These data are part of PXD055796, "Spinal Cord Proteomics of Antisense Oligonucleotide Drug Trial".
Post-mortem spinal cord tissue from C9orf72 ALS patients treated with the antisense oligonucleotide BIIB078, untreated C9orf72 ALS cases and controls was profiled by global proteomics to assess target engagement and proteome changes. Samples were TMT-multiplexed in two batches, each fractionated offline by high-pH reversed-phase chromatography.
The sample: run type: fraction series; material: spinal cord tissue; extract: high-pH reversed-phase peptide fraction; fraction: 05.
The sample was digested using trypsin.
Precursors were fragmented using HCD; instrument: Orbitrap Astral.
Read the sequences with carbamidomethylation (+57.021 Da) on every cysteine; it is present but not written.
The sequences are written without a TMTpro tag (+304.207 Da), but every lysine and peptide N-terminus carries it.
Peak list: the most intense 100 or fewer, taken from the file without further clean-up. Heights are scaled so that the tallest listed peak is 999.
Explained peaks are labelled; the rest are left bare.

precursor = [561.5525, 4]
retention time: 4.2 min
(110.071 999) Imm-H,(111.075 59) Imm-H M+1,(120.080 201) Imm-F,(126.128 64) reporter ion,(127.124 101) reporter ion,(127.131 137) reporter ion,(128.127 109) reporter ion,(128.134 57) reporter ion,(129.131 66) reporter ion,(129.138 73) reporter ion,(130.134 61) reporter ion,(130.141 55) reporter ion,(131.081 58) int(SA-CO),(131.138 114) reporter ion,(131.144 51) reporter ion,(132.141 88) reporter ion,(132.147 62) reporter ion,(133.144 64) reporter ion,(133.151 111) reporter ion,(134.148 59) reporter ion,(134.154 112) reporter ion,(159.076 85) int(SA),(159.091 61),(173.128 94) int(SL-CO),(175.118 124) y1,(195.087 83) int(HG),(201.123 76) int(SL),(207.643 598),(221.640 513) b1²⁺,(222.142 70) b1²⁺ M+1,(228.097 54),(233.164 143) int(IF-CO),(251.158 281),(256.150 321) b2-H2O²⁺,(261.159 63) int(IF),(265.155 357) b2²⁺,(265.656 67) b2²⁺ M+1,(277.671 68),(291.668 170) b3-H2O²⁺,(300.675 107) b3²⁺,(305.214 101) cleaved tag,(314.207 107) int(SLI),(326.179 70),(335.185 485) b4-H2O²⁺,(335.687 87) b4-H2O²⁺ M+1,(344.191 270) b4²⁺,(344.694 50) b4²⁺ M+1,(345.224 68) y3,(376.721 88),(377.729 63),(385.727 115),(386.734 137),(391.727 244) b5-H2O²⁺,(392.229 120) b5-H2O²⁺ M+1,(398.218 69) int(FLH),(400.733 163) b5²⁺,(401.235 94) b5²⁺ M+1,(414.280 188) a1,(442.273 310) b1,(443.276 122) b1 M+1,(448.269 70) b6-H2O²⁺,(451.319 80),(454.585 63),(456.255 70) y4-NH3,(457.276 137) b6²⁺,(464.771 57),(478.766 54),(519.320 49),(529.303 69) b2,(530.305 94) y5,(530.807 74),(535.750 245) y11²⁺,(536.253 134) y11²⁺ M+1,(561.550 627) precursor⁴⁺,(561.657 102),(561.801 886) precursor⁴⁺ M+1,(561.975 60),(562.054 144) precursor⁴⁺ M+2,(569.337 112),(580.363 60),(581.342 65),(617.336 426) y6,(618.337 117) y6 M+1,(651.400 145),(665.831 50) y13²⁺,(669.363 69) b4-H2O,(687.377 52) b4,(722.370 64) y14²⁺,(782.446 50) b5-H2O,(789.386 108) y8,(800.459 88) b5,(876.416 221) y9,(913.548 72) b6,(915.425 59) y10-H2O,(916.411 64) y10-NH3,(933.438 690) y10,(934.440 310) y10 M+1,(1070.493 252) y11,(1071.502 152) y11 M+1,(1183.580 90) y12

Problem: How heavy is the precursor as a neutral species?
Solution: Subtract 1.00728 from the m/z and multiply the result by 4: 2242.181 Da.

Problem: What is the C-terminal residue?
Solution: R, that is, arginine.

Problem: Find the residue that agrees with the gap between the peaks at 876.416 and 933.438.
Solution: Gap of 57.022 observed, consistent with residue mass 57.021 for glycine (G).

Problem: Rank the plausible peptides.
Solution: HSASLIFLHGSGDSGQGLR (0.99)

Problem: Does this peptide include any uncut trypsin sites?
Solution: Zero missed sites.

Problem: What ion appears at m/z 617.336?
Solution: That's y6 at m/z 617.336, in other words the last 6 residues (SGQGLR), charge 1+.